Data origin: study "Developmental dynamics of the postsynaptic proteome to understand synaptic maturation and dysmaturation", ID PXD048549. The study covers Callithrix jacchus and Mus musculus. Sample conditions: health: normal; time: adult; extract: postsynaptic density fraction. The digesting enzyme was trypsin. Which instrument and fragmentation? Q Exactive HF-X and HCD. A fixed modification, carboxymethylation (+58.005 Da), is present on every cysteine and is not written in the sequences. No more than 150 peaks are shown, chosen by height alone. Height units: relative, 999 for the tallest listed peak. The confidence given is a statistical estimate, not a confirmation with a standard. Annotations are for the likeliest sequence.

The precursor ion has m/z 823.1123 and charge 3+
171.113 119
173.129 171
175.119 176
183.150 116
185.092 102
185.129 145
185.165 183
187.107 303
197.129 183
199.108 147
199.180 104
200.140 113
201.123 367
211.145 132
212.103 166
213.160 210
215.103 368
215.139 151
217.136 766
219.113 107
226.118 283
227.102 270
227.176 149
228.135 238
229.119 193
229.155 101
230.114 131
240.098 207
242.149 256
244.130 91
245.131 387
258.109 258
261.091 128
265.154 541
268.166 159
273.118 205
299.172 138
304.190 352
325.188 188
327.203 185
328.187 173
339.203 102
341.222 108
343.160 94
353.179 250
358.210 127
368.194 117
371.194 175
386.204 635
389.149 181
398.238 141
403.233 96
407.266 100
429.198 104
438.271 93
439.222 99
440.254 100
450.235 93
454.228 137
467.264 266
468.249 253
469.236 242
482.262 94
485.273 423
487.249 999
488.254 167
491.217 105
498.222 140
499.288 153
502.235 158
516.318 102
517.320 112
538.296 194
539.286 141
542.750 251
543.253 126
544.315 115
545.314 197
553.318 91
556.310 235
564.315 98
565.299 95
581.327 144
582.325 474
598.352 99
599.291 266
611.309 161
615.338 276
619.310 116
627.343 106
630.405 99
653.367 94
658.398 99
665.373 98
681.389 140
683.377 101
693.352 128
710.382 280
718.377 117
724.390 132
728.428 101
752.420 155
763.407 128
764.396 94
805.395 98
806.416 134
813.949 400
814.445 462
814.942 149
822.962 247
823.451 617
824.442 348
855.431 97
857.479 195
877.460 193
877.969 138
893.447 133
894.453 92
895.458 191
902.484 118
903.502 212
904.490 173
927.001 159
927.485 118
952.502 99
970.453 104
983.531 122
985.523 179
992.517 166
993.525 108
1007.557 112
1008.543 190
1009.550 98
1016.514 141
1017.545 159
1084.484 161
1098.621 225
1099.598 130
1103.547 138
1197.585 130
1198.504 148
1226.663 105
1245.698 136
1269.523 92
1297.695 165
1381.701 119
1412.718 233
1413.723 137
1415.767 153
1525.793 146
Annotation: y4 (487.249) | y4²⁺ (244.130) | y5 +K (615.338) | y6 +L (728.428) | y7 +E (857.479) | y8 +Q (985.523) | y9 +L (1098.621) | y10 +Q (1226.663) | y11 +A (1297.695) | y12 +D (1412.718) | y13 +L (1525.793) | y13²⁺ (763.407) | y15²⁺ +DI (877.460) | y16²⁺ +V (927.001) | y17²⁺ +L (983.531) | b2 +LM (245.131) | b4 +EQ (502.235) | y4-H2O (469.236) | y5-H2O²⁺ (299.172) | a2 (217.136) | y4 isotope (488.254) | y15²⁺ isotope (877.969) | y12 isotope (1413.723)
Proposed sequence: LMEQLVDILDAQLQELKPNEK
ID confidence: 99%
Also possible: none
PTMs: none; Molecular formula: C108H183N27O36S; Theoretical neutral mass: 2466.3040 Da; Precursor error: +4.5 ppm; Explained intensity: 20%; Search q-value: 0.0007; Neutral mass: 2466.315 Da